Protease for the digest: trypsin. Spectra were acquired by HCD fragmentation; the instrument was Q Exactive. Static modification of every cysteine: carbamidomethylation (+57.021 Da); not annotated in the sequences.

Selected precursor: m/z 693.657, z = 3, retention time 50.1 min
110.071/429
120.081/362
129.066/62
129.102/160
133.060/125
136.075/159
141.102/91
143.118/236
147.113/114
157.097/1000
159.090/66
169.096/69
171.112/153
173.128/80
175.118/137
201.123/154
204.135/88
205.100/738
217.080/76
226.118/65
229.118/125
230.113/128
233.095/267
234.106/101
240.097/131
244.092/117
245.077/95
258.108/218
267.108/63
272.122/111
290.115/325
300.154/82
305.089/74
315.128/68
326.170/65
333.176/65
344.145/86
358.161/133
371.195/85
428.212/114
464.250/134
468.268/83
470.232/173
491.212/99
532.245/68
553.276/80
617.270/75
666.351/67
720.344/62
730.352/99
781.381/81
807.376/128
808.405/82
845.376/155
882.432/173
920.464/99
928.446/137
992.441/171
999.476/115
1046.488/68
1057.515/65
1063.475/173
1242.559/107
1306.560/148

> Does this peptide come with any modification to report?
Yes, it bears oxidation on M14.

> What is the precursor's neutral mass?
By the relation M = (m/z − 1.00728) × 3, M is 2077.949 Da.

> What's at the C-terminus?
Lysine [K].

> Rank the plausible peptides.
TMGLEQINEAFDLM(ox)HEGK, 0.99

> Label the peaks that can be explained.
110.071 H immonium
120.081 F immonium
129.102 y1-H2O
147.113 y1
204.135 y2
205.100 a2
233.095 b2
290.115 b3
300.154 GLE internal
315.128 NEA internal
333.176 y3
428.212 GLEQ internal
470.232 y4
532.245 b5
617.270 y5
666.351 y6-CH4SO
730.352 y6
781.381 y7-CH4SO
845.376 y7
928.446 y8-CH4SO
992.441 y8
1063.475 y9
1306.560 y11

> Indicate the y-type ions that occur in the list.
y1, y2, y3, y4, y5, y6, y7, y8, y9 and y11.